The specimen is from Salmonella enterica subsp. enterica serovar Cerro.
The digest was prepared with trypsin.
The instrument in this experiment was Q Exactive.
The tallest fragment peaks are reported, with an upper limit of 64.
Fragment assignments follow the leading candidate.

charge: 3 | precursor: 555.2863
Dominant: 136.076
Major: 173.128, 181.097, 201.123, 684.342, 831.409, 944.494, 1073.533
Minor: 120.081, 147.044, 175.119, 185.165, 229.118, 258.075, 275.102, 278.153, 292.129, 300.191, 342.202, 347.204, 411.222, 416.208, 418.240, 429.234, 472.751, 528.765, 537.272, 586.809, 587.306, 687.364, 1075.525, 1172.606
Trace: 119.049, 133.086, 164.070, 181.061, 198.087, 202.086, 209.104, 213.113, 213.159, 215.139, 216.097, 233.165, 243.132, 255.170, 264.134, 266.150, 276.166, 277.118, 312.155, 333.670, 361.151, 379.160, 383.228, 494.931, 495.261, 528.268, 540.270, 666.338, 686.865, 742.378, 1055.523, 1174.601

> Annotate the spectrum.
- y1 +R, 175.119
- y2 +T, 276.166
- y3 +A, 347.204
- y4 +A, 418.240
- y5++ +H, 278.153
- y6 +E, 684.342
- y7 +F, 831.409
- y7++, 416.208
- y8 +L, 944.494
- y8++, 472.751
- y9 +E, 1073.533
- y9++, 537.272
- y10 +V, 1172.606
- y10++, 586.809
- y11+++ +L, 429.234
- y12++ +S, 686.865
- b2 +YQ, 292.129
- b3 +S, 379.160
- y6-H2O++, 333.670
- y9-H2O, 1055.523
- y9-H2O++, 528.268
- y13-NH3++, 742.378
- b2-NH3, 275.102
- b3-H2O, 361.151
- a2, 264.134
- int(SL-CO), 173.128
- int(LV-CO), 185.165
- int(QS-H2O), 198.087
- int(SL), 201.123
- int(HA), 209.104
- int(LV), 213.159
- int(EL-CO), 215.139
- int(QS), 216.097
- int(VE), 229.118
- int(EL), 243.132
- int(FE), 277.118
- int(SLV), 300.191
- int(LVE), 342.202
- F immonium, 120.081
- Y immonium, 136.076
- y10++ isotope, 587.306
- y12++ isotope, 687.364

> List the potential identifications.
{"YQSLVELFEHAATR": 0.99}